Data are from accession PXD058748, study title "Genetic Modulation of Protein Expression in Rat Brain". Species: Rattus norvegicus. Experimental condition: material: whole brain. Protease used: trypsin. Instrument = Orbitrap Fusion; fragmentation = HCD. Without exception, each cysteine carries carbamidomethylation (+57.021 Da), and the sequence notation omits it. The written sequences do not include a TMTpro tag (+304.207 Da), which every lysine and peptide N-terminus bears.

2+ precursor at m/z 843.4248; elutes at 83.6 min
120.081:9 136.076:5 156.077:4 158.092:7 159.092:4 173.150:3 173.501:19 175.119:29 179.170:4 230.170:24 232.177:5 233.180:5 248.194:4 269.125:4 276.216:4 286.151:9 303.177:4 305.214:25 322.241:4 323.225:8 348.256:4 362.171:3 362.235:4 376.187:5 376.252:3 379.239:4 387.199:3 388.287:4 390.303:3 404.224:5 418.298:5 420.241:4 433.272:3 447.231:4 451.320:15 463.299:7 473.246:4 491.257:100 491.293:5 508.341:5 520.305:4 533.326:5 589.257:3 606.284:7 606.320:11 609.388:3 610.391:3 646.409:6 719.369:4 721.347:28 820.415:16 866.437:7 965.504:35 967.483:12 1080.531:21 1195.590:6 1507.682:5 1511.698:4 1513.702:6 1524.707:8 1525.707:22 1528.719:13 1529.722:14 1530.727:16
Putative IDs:
1. WDDVFLDSTQR (prob. 99%)
Formula: C69[13C]7H113N17[15N]2O24; Calculated monoisotopic mass: 1684.8381 Da; Precursor mass error: -1.8 ppm; Explained intensity: 59%; Bond coverage: 10 of 10; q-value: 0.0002; Observed mass: 1684.835 Da; Stretches of unproven order: none
Peaks accounted for: 491.257 -> y(4)+, 965.504 -> y(8)+, 175.119 -> y(1)+, 721.347 -> b(3)+, 305.214 -> intact tag, 1080.531 -> y(9)+, 820.415 -> b(4)+, 967.483 -> b(5)+, 606.320 -> b(2)+, 286.151 -> y(2)-NH3+, 120.081 -> F immonium, 606.284 -> y(5)+, 463.299 -> a(1)+, 158.092 -> y(1)-NH3+, 866.437 -> y(7)+, 1195.590 -> b(7)+, 404.224 -> y(3)+, 376.187 -> int(FLD), 491.293 -> b(1)+, 473.246 -> y(4)-H2O+, 303.177 -> y(2)+, 159.092 -> W immonium, 719.369 -> y(6)+, 589.257 -> y(5)-NH3+, 362.171 -> int(DVF), 387.199 -> y(3)-NH3+